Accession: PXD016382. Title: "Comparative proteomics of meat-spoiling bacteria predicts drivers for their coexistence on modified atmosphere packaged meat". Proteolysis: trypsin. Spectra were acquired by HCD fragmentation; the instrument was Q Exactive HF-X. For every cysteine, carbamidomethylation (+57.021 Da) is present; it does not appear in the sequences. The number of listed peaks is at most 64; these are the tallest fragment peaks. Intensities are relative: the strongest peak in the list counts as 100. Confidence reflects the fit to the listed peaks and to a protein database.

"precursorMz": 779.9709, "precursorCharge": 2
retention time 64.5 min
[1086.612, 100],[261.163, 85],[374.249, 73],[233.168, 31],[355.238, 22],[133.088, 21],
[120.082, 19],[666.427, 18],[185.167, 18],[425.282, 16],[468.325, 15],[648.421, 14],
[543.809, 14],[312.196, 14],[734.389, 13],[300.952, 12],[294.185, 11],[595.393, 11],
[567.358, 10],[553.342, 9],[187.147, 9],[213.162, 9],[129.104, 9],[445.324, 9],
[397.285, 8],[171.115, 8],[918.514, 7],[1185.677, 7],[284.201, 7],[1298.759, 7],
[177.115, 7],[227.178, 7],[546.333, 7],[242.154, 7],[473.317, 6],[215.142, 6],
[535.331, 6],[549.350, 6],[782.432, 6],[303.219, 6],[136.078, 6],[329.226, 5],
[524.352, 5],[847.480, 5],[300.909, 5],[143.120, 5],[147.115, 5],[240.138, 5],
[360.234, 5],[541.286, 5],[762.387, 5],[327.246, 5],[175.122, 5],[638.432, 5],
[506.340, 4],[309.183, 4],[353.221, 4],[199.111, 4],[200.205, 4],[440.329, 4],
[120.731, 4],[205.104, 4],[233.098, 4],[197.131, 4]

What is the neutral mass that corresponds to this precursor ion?
The m/z less the proton mass (1.00728), all multiplied by 2, is 1557.927 Da.

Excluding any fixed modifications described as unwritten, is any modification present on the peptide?
No, none to report.

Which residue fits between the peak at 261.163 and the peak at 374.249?
Gap: 113.086 | Match: leucine or isoleucine (L/I) | Residue mass: 113.084

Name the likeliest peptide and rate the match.
FILVPAALGMLQTGK
How sure: 99%

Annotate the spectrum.
1086.612 is y11, 261.163 is b2, 374.249 is b3, 233.168 is a2, 120.082 is F immonium, 185.167 is internal LV-CO, 543.809 is y11++, 734.389 is y7, 213.162 is internal LV, 129.104 is y1-H2O, 445.324 is a4, 171.115 is internal LG, 918.514 is y9, 1185.677 is y12, 1298.759 is y13, 227.178 is internal IL, 546.333 is y5, 242.154 is internal LQ, 473.317 is b4, 847.480 is y8, 143.120 is internal LG-CO, 147.115 is y1, 240.138 is internal PAA, 541.286 is internal PAALGM, 353.221 is internal PAAL, 197.131 is internal VP

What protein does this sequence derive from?
YfhO family protein (RAK27_02360, A0AAW9JZC3, Carnobacterium maltaromaticum), residues 251 to 265.

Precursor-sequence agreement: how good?
The error is +20.5 ppm, given a calculated m/z of 779.9549.

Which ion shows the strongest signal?
You are looking at y11 at m/z 1086.612, which corresponds to the last 11 residues (PAALGMLQTGK), charge 1+.

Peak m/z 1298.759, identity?
It is y13 at m/z 1298.759: the last 13 residues (LVPAALGMLQTGK), charge 1+.